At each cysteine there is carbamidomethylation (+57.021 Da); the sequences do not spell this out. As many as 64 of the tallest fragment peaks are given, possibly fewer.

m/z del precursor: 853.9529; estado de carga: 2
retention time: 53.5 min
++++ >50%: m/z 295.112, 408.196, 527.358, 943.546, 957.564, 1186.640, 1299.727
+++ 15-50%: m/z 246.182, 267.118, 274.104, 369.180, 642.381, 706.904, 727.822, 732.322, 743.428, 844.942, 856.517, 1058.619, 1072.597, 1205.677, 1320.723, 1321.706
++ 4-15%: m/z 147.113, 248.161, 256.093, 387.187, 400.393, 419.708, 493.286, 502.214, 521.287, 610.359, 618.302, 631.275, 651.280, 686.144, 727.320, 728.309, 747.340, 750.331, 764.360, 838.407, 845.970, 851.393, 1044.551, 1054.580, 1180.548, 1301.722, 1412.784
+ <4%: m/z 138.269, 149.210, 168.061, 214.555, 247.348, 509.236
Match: MYILNESLTDPAIVK (confidence 99%)
Monoisotopic mass: 1705.8961 Da | Mass error: -2.8 ppm | Share of listed intensity explained: 60% | Protein's organism: Homo sapiens | Neutral mass: 1705.891 Da | Stretches of unproven order: M1-Y2, P11-I13
Explained peaks: y11 1186.64, y9 943.55, b2 295.11, y12 1299.73, y5 527.36, b3 408.20, y7 743.43, y10 1072.60, a2 267.12, prec-H2O²⁺ 844.94, y8 856.52, y13²⁺ 706.90, y2 246.18, y6 642.38, b6-NH3 747.34, b6 764.36, y13 1412.78, b10 1180.55, y10-H2O 1054.58, b4 521.29, a4 493.29, y1 147.11, b7 851.39, b5-NH3 618.30

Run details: Derived from Homo sapiens. The peptide ions were fragmented by HCD.